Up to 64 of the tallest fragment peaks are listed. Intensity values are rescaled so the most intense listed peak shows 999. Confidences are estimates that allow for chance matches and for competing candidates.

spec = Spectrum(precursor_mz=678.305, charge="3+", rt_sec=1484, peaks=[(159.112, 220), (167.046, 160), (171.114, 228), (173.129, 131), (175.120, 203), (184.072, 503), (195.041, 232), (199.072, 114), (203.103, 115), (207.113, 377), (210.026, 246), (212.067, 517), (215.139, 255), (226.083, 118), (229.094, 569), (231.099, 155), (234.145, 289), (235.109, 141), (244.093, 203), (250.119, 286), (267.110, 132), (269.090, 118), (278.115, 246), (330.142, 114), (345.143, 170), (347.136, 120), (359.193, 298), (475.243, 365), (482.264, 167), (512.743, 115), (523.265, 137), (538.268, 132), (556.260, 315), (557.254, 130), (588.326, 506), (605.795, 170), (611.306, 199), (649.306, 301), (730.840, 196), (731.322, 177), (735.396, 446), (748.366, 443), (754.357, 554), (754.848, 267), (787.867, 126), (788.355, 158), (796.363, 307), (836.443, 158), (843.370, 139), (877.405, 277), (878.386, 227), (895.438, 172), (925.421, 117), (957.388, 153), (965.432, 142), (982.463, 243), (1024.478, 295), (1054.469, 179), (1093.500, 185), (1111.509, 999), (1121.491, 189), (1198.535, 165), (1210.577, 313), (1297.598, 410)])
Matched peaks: 234.145 [y2], 482.264 [y4], 611.306 [y5], 748.366 [y6], 877.405 [y7], 1024.478 [y8], 512.743 [y8++], 1111.509 [y9], 556.260 [y9++], 1210.577 [y10], 605.795 [y10++], 649.306 [y11++], 730.840 [y12++], 787.867 [y13++], 229.094 [b2], 330.142 [b3], 1093.500 [y9-H2O], 212.067 [b2-NH3], 345.143 [internal NTE]
Peptide: NNTENYSVSFEHETFSK, almost certain
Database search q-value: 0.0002 | Precursor neutral mass: 2031.893 Da | Stretches of unproven order: T14-F15, S16-K17
Another precursor seems to contribute: RGNFLFTSESVNEGHPDK/3 at m/z 678.66, with 359.193 [y3], 475.243 [b4], 588.326 [b5], 735.396 [b6], 796.363 [y7], 836.443 [b7], 982.463 [y9], 1198.535 [y11]

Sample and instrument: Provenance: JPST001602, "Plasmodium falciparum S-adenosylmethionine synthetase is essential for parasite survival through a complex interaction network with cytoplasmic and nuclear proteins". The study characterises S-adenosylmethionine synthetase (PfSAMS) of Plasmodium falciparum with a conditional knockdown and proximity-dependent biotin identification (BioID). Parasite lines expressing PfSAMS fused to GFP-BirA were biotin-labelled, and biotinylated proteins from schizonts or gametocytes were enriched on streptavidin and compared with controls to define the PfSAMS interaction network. Recorded for this sample: organism: Plasmodium falciparum; strain: NF54; extract: streptavidin pull-down of biotinylated proteins; method: nanoLC-MS/MS Orbitrap Exploris 480 DDA positive mode. Enzymatic digestion was performed using trypsin. Which fragmentation method? HCD.